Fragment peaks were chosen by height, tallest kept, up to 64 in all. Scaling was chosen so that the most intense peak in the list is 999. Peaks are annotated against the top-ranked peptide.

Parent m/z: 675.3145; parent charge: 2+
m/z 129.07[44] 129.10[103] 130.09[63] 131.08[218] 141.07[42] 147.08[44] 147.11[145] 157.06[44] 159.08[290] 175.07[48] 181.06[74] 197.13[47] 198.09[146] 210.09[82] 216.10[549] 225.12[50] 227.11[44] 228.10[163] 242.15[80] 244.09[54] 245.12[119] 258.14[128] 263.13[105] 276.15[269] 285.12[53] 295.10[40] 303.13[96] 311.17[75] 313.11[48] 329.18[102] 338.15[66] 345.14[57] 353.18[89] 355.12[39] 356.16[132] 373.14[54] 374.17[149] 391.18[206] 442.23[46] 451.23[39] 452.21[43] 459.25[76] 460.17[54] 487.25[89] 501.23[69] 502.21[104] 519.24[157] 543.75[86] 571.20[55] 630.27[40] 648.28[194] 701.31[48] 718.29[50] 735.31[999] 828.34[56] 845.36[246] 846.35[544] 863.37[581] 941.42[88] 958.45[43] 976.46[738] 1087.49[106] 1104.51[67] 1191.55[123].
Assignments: y6 735.31, y8 976.46, y7 863.37, int. SQ 216.10, y7-NH3 846.35, b2 159.08, y2 276.15, y7-H2O 845.36, a2 131.08, y3 391.18, y5 648.28, b3-H2O 228.10, y4 519.24, b4 374.17, int. SQ-H2O 198.09, y1 147.11, b4-H2O 356.16, y2-H2O 258.14, y10 1191.55, y9-NH3 1087.49, y4-NH3 502.21, y1-H2O 129.10, int. SQL 329.18, int. SSQ 303.13, b5 487.25, y9-H2O^2 543.75, int. QL 242.15, a5 459.25, int. SQL-H2O 311.17, y4-H2O 501.23, y9 1104.51, y1-NH3 130.09, int. QSE 345.14, int. EQD 373.14, int. QD 244.09, int. SEQD 460.17, int. SSQ-H2O 285.12, y6-NH3 718.29, int. SS 175.07, int. SS-H2O 157.06, int. SS-CO 147.08, y8-H2O 958.45, b2-H2O 141.07, y5-H2O 630.27, int. EQD-H2O 355.12
Candidates:
  ASSQLQSEQDEK	0.99
Modifications: none
Molecular formula: C53H88N16O25
Precursor mass error: +2.8 ppm
Matched intensity: 87%
Bonds covered: 10 of 11
Neutral mass: 1348.614 Da
Order taken from the database: A1-S2

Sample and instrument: Organism of origin: Marchantia polymorpha. Digestion of the proteins employed trypsin. Instrument: Orbitrap Exploris 480, HCD.